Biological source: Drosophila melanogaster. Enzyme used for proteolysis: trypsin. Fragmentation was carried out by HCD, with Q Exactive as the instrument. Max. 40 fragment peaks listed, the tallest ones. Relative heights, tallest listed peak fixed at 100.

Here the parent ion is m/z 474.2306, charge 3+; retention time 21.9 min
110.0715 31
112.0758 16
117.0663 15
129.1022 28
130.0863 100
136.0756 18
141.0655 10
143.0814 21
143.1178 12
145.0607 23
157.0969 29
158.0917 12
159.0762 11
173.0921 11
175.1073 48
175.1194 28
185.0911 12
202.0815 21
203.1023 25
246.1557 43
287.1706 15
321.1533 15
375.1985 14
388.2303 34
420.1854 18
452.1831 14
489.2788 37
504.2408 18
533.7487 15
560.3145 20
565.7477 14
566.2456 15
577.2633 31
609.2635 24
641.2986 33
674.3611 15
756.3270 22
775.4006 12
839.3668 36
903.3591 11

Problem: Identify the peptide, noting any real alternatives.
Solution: SGGGAGSTATNATAAAR (0.99)

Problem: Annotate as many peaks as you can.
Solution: 175.1194 y1 +R, 246.1557 y2 +A, 388.2303 y4 +AA, 489.2788 y5 +T, 560.3145 y6 +A, 674.3611 y7 +N, 775.4006 y8 +T, 145.0607 b2 +SG, 202.0815 b3 +G, 158.0917 y1-NH3, 117.0663 a2

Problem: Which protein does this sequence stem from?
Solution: RH70372p (CG6340, Q8MQL9), residues 289 to 305; number of other genes with the same peptide: 2.